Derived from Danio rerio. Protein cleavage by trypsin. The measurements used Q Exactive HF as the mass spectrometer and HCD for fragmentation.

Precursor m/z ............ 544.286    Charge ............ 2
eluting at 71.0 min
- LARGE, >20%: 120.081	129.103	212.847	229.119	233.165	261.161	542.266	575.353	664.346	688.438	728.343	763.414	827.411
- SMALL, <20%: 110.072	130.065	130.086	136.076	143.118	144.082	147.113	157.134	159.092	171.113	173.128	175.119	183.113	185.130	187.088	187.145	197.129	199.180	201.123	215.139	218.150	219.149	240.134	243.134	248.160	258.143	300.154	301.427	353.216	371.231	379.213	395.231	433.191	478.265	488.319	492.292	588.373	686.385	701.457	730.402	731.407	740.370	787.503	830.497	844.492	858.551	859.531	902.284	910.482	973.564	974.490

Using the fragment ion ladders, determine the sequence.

The precursor m/z of 544.286 at charge 2+ translates to a neutral mass of 1086.557 Da.

y series, read from the C-terminus, starting from water plus a proton (19.018):
y1 147.113: +128.095 = K
y2 248.160: +101.047 = T
y3 395.231: +147.071 = F
y4 542.266: +147.035 = M(+15.99)
y5 728.343: +186.077 = W
y6 827.411: +99.068 = V
y7 974.490: +147.079 = F
Taking the last y ion from MH+ leaves 113.07 = L/I

The spectrum is assigned to LFVWM[+15.9949]FTK, calculated mass 1086.557 Da. These steps cannot tell L from I.

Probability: 0.99
Peak annotations: 120.081 immonium F, 129.103 y1-H2O, 130.086 y1-NH3, 147.113 y1, 159.092 immonium W, 233.165 a2, 248.160 y2, 261.161 b2, 395.231 y3, 433.191 internal VWM[+15.9949], 478.265 y4-CH4SO, 542.266 y4, 664.346 y5-CH4SO, 728.343 y5, 763.414 y6-CH4SO, 827.411 y6, 910.482 y7-CH4SO, 974.490 y7